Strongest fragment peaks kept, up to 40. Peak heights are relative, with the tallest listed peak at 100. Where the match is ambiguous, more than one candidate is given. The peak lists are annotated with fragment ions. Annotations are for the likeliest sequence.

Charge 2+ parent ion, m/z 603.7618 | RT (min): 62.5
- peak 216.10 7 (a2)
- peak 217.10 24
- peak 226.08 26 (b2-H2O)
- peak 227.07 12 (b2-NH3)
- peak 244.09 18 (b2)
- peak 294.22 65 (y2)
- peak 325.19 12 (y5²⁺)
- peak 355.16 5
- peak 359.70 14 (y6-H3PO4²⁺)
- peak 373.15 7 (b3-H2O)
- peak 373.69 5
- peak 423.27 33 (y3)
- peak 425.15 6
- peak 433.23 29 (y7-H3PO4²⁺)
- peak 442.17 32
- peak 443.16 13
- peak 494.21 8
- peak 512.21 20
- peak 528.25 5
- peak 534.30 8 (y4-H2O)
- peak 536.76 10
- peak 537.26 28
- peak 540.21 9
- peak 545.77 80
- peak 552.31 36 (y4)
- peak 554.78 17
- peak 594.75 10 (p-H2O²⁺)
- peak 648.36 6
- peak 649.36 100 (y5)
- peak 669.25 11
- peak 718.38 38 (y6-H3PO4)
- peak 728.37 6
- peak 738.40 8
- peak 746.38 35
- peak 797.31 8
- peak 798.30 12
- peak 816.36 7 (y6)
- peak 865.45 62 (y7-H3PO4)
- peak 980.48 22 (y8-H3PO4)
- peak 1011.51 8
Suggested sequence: QDFS(ph)PEELR(+6) [0.99]
Chemical formula: C42[13C]6H74N13O21P
Monoisotopic mass: 1205.5061 Da
Intensity explained: 58%
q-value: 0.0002
Neutral mass: 1205.509 Da
Residues the ladder does not order: Q1-D2, L8-R9

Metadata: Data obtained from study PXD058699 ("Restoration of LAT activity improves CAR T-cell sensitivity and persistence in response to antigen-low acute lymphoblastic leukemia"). Origin (species): Homo sapiens. The sample: strain: Jurkat (CD22BBz CAR clone) co-incubated with NALM6; material: cells; time: 15 min co-incubation; extract: phosphopeptides (TiO2 and Fe-NTA enrichment); fraction: high pH fraction 6. Digestion of the proteins employed trypsin. Fragment spectra were generated by HCD and measured on Q Exactive HF-X.